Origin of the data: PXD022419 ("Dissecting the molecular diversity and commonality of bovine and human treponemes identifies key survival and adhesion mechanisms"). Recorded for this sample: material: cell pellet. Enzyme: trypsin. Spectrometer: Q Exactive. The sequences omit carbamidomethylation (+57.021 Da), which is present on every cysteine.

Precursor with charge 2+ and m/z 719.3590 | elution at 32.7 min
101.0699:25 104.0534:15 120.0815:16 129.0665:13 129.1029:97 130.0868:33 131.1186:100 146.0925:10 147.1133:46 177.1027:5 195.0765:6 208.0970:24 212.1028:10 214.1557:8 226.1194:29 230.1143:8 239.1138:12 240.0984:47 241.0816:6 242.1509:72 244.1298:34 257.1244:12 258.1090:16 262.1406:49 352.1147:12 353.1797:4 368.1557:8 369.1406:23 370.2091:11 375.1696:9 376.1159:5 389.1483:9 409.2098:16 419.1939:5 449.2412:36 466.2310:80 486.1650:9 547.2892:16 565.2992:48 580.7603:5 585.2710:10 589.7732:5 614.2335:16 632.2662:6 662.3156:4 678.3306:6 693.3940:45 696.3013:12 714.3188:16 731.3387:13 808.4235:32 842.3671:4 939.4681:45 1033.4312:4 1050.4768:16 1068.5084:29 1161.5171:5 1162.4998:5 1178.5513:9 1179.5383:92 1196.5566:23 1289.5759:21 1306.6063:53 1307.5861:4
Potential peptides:
1. IQQEMDKVGFDK: almost certain
Chemical formula: C62H100N16O21S | Precursor error: +4.5 ppm | Bond coverage: 10 of 11 | Precursor neutral mass: 1436.703 Da
Marked peaks: 147.1133 is y1; 262.1406 is y2; 409.2098 is y3; 466.2310 is y4; 565.2992 is y5; 693.3940 is y6; 808.4235 is y7; 939.4681 is y8; 1068.5084 is y9; 1196.5566 is y10; 242.1509 is b2; 370.2091 is b3; 129.1029 is y1-18; 130.0868 is y1-17; 244.1298 is y2-18; 547.2892 is y5-18; 1178.5513 is y10-18; 1179.5383 is y10-17; 1306.6063 is y11-18; 1307.5861 is y11-17; 353.1797 is b3-17; 214.1557 is a2; 230.1143 is internal-QE-28; 240.0984 is internal-QE-18; 257.1244 is internal-QQ; 258.1090 is internal-QE; 375.1696 is internal-MDK; 376.1159 is internal-EMD; 389.1483 is internal-QEM; 419.1939 is internal-VGFD; 101.0699 is imm(Q); 104.0534 is imm(M); 120.0815 is imm(F)